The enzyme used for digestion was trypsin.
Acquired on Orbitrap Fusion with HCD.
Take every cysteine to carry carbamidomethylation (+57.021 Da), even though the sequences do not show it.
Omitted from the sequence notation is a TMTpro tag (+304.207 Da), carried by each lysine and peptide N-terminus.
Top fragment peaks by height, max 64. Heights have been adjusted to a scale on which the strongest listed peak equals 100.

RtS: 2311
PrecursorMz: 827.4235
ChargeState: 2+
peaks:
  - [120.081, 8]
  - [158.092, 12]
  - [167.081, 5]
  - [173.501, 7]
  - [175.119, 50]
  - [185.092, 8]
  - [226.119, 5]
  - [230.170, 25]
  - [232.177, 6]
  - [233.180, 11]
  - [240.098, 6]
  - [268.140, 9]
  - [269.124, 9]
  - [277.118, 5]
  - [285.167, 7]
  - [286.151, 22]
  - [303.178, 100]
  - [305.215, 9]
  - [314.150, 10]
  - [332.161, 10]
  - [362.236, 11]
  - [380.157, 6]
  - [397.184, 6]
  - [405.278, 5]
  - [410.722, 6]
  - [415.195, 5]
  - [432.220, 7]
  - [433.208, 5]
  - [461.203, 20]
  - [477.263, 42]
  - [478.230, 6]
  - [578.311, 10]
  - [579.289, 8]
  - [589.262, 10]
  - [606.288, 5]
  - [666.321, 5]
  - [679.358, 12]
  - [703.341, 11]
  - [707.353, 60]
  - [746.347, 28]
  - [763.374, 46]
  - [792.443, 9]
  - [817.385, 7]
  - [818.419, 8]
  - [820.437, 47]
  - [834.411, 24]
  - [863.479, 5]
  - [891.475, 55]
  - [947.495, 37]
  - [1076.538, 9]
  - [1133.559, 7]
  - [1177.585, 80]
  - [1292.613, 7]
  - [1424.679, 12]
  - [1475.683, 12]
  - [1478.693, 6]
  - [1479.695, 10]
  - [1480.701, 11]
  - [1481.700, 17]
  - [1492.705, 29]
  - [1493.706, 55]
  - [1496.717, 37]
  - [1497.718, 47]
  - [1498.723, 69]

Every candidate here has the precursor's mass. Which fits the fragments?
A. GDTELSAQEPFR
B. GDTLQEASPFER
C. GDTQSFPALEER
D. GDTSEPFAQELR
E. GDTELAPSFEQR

E, which is GDTELAPSFEQR.

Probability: 0.99
Fragment ions: immonium F (120.081); y1-NH3 (158.092); PS-H2O internal (167.081); y1 (175.119); PS internal (185.092); FE internal (277.118); y2-H2O (285.167); y2-NH3 (286.151); y2 (303.178); whole tag (305.215); PSF-H2O internal (314.150); PSF internal (332.161); b1 (362.236); y3-NH3 (415.195); y3 (432.220); PSFE internal (461.203); b2 (477.263); b3 (578.311); y4 (579.289); PSFEQ internal (589.262); y5 (666.321); a4 (679.358); b4 (707.353); y6-NH3 (746.347); y6 (763.374); a5 (792.443); y7-NH3 (817.385); p-H2O^2 (818.419); b5 (820.437); y7 (834.411); a6 (863.479); b6 (891.475); y8 (947.495); y9 (1076.538); y10 (1177.585); y11 (1292.613)